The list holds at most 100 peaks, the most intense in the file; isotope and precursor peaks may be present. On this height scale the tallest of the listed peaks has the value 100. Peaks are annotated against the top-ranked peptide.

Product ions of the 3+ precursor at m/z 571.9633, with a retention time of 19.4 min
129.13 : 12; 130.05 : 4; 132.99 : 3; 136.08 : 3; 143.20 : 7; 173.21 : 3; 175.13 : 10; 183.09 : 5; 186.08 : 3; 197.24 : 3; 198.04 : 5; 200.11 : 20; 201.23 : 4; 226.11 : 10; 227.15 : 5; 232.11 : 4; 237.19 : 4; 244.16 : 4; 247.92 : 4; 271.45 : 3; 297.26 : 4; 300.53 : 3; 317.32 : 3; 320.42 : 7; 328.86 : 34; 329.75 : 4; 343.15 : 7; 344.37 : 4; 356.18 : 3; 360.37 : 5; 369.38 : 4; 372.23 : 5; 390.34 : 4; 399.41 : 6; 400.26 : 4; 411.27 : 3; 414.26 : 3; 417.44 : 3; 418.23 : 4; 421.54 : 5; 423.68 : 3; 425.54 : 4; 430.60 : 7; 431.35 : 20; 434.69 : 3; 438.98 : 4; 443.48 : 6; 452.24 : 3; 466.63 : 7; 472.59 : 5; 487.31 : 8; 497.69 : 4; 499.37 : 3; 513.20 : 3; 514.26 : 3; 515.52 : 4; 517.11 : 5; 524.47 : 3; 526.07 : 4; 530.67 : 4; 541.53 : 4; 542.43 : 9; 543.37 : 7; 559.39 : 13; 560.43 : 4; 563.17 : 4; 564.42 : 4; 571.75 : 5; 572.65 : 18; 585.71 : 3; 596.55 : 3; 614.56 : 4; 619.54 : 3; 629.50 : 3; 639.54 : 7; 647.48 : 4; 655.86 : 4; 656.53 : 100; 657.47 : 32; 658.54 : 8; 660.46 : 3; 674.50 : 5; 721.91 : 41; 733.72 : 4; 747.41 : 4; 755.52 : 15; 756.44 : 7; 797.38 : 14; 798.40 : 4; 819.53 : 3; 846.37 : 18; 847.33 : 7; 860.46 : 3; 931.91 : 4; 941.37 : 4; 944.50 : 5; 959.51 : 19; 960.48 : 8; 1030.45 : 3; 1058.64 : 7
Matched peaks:
129.13	b3²⁺
175.13	y1
200.11	b2
328.86	y6²⁺
360.37	y3
372.23	b4
431.35	y4
542.43	b6
559.39	y5
560.43	y5 isotope
629.50	b7
656.53	y6
657.47	y6 isotope
755.52	y7
756.44	y7 isotope
846.37	b9
847.33	b9 isotope
959.51	b10
960.48	b10 isotope
1058.64	b11
Sequences that fit: {"AKGDAVSC(cam)GIVPQAQGR": "99%"}
PTMs: carbamidomethylation on C8; Mass error: +3.1 ppm; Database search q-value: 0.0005; Order taken from the database: A1-K2, A5-V6, C8-G9, Q15-G16

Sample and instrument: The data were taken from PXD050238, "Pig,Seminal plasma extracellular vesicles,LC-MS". Sample organism: Sus scrofa domesticus. Experimental condition: strain: Yorkshire; material: seminal plasma extracellular vesicles; extract: ultracentrifugation-isolated vesicles, urea lysis, FASP trypsin digest. The peptides come from proteins digested with trypsin. Instrument: Orbitrap Fusion; fragmentation: HCD. Expect fragment mass errors of up to 0.5 m/z.